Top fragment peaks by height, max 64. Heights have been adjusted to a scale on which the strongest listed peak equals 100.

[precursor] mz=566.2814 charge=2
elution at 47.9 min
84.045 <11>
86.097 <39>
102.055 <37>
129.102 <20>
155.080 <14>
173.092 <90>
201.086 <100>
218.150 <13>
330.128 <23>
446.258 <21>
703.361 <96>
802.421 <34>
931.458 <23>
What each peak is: 84.045 is imm(E-H2O) | 86.097 is imm(L/I) | 102.055 is imm(E) | 129.102 is y1-H2O | 173.092 is a2 | 201.086 is b2 | 218.150 is y2 | 330.128 is b3 | 446.258 is y4 | 703.361 is y7 | 802.421 is y8 | 931.458 is y9
Match: AEEVGAELDAK
How sure: 0.99
Runners-up: n/a
PTMs: none; Formula: C47H78N12O20; Calculated mass: 1130.5455 Da; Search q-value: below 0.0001; From protein: Uncharacterized protein (CHLRE_16g688050v5, A0A2K3CUK8); Location: 406-416; Measured neutral mass: 1130.548 Da

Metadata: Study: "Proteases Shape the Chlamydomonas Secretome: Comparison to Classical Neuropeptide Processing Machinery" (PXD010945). organism=Chlamydomonas reinhardtii. Conditions of this sample: material: soluble secretome of mating gametes; extract: SDS-PAGE gel slice, tryptic digest. The digestion used trypsin. The data come from Orbitrap Fusion.